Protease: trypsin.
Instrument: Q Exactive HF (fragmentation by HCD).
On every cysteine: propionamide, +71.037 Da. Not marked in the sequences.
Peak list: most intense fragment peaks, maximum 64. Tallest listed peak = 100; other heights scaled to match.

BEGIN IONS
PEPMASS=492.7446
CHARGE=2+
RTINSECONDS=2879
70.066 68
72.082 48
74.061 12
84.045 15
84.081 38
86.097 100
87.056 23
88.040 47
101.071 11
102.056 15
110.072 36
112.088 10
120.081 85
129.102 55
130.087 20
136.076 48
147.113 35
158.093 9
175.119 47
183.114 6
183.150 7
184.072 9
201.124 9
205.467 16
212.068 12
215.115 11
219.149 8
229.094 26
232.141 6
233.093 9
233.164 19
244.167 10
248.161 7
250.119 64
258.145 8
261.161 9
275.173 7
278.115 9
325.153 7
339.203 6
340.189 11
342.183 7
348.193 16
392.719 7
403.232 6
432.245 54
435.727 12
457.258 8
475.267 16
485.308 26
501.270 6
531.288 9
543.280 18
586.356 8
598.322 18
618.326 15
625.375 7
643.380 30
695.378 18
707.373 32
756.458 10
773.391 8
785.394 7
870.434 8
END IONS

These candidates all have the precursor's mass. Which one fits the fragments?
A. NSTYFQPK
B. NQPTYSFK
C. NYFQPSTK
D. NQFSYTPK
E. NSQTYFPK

The answer is NYFQPSTK, option C. The b and y ions that match come to 4 for A, 3 for B, 6 for C, 4 for D and 4 for E.

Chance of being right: 0.99
Peak labels:
- 70.066: P immonium
- 74.061: T immonium
- 84.045: Q-NH3 immonium
- 84.081: K-NH3 immonium
- 87.056: a1
- 101.071: Q immonium
- 120.081: F immonium
- 129.102: y1-H2O
- 130.087: y1-NH3
- 136.076: Y immonium
- 147.113: y1
- 248.161: y2
- 250.119: a2
- 278.115: b2
- 432.245: y4
- 543.280: y5-NH3
- 707.373: y6
- 870.434: y7